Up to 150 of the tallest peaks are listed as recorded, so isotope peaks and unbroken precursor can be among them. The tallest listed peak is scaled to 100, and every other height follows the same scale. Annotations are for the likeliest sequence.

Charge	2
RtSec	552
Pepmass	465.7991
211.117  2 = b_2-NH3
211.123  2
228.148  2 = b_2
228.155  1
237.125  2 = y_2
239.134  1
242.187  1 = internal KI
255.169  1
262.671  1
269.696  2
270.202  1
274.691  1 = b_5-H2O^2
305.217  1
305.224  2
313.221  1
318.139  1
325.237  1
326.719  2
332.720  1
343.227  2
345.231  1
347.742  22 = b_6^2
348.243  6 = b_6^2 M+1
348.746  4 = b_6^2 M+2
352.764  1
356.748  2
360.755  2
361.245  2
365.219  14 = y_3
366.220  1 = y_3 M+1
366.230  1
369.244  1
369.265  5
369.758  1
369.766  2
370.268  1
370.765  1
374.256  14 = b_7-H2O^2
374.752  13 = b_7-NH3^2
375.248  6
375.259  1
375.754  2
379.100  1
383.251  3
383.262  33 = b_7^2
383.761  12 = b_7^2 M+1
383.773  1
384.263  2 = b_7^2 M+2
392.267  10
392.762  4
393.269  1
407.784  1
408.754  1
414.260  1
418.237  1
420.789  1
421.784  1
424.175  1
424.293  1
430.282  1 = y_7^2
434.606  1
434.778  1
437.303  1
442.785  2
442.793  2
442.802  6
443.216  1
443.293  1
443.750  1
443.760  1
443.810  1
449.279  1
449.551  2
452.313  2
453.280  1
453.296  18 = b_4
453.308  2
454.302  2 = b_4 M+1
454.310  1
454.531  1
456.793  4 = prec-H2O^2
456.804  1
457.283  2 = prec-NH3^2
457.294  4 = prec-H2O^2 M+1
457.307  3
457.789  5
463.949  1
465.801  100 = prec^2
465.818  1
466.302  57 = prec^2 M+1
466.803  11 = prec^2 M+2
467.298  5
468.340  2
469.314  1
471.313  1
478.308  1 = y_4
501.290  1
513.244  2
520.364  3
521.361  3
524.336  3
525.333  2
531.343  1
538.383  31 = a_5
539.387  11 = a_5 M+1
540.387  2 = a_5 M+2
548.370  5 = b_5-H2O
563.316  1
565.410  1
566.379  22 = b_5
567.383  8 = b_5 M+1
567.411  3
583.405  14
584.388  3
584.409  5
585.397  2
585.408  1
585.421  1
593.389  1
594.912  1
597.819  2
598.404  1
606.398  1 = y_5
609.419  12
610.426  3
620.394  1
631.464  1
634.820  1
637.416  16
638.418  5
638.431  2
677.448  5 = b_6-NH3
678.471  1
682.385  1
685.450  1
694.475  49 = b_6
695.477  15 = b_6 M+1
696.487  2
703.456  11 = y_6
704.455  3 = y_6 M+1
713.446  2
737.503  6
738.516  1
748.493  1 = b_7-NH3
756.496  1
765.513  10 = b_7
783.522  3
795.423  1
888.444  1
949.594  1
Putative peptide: ARPKIKAF
Match confidence: confident
Modified residues: none | Chemical formula: C44H75N13O9 | Calculated mass: 929.5811 Da | Mass error: +2.8 ppm | Intensity explained: 68% | Cleavages seen: 7 of 7 | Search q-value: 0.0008 | Order not fixed by the main ion series: none

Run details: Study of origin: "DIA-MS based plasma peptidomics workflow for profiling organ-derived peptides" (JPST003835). The sample derives from Mus musculus. The workflow contained no protease digestion step. Tandem mass spectra were obtained on timsTOF HT.